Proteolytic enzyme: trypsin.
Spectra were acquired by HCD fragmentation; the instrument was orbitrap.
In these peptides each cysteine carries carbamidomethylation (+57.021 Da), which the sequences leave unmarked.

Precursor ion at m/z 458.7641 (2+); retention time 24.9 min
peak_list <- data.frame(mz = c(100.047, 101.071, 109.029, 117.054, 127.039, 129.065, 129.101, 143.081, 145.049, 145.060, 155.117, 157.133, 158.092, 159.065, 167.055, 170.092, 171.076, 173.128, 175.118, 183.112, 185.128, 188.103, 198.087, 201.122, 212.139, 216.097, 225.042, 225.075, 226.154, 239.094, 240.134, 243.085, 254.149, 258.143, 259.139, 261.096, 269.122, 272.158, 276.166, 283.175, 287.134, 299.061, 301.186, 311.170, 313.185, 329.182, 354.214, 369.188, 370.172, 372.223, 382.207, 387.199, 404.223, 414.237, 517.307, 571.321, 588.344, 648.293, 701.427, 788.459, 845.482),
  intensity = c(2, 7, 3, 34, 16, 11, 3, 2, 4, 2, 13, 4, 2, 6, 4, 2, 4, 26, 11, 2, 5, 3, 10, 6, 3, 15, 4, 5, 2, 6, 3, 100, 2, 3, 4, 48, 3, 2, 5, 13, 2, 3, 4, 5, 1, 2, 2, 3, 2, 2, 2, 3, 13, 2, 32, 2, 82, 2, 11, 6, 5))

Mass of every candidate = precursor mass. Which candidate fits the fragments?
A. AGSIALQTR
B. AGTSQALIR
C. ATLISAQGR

Select A (AGSIALQTR). Looking at matched b and y ions, we get 11 for A, 4 for B and 2 for C.

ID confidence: 99%
Annotated peaks:
mz,ion
175.12,y1
276.17,y2
404.22,y3
517.31,y4
588.34,y5
701.43,y6
788.46,y7
845.48,y8
129.07,b2
216.10,b3
329.18,b4
158.09,y1-NH3
259.14,y2-NH3
387.20,y3-NH3
571.32,y5-NH3
414.24,y8-H2O²⁺
198.09,b3-H2O
311.17,b4-H2O
382.21,b5-H2O
101.07,a2
188.10,a3
301.19,a4
145.06,internal GS
157.13,internal IA-CO
173.13,internal SI-CO
183.11,internal SI-H2O
185.13,internal IA
201.12,internal SI
240.13,internal GSI-H2O
254.15,internal SIA-H2O
258.14,internal GSI
272.16,internal SIA
313.19,internal ALQ